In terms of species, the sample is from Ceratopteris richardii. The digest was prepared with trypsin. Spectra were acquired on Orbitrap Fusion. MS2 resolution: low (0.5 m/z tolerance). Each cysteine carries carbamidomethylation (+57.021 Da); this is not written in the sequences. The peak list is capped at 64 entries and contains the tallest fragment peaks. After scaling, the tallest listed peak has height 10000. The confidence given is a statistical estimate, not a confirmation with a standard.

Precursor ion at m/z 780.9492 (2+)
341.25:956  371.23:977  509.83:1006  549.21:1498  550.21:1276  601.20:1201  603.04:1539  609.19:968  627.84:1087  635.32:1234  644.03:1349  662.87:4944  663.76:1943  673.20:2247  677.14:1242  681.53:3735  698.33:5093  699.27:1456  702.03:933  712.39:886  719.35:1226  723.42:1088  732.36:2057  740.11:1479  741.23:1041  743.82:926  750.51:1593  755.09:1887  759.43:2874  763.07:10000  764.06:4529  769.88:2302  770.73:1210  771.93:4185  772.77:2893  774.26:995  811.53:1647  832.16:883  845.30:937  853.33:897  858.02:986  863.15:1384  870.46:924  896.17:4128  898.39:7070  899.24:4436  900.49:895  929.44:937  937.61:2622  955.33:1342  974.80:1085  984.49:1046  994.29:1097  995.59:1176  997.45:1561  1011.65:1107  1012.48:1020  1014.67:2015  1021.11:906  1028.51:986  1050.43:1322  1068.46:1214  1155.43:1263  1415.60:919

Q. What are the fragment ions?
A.
601.20 y_5
698.33 y_6 +P
811.53 y_7 +L
898.39 y_8 +S
1011.65 y_9 +I
1068.46 y_10 +G
750.51 b_7
732.36 b_7-H2O
845.30 b_8-H2O
635.32 a_6
771.93 p-H2O++
699.27 y_6 M+1
899.24 y_8 M+1

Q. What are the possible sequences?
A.
  LYESGISLPILDLK, probability 0.99

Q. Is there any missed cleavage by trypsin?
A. Count: 0.

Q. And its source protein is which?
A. Lipoxygenase (KP509_04G085100, A0A8T2UYV8), residues 386 to 399.

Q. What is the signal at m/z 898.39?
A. m/z 898.39 is assigned as y_8, that is, the last 8 residues (SLPILDLK), charge 1+.